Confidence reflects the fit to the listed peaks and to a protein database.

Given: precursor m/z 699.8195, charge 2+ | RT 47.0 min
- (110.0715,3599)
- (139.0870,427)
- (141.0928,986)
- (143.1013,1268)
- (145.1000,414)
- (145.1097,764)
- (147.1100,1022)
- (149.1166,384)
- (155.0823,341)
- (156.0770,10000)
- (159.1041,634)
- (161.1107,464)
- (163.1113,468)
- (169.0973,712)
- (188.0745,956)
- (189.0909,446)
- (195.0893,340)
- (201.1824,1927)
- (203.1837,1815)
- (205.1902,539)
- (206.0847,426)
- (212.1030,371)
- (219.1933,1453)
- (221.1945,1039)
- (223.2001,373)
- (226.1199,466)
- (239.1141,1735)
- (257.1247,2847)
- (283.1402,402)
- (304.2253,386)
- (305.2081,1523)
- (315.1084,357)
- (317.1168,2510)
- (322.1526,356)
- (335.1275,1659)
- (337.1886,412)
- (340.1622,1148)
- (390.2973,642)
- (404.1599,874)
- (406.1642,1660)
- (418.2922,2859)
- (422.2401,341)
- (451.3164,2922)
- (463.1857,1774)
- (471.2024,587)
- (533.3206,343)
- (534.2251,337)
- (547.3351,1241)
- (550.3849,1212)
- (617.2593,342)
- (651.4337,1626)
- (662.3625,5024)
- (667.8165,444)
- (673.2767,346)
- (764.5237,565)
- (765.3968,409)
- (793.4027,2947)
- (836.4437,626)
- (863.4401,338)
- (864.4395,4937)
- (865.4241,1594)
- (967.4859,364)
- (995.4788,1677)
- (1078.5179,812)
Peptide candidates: {"[iTRAQ8plex]-IEDMAMM[Oxidation]TH": "weak, 50%", "[iTRAQ8plex]-LEDMAMM[Oxidation]TH": "weak, 50%"}
Explained peaks, assuming the first:
- y1, 156.0770
- y2, 257.1247
- y3, 404.1599
- b1, 418.2922
- b2, 547.3351
- b3, 662.3625
- b4, 793.4027
- b5, 864.4395
- b6, 995.4788
- y2-H2O, 239.1141
- y3-CH4SO, 340.1622
- y4-CH4SO, 471.2024
- y6-CH4SO, 673.2767
- b7-CH4SO, 1078.5179
- a1, 390.2973
- a5, 836.4437
- a6, 967.4859
- prec-CH4SO++, 667.8165
- imm. H, 110.0715

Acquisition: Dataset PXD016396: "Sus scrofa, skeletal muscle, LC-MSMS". Species of origin: Sus scrofa domesticus. Sample conditions: run type: fraction series; strain: Duroc x Landrace x Large White crossbred; material: longissimus dorsi skeletal muscle; multiplexed diets: control (1.31% lysine), lysine deficiency (0.83% lysine), lysine rescue, pooled reference; fraction: 10. Protein cleavage by trypsin. The mass spectrometer used was Orbitrap Fusion, with HCD as the fragmentation method.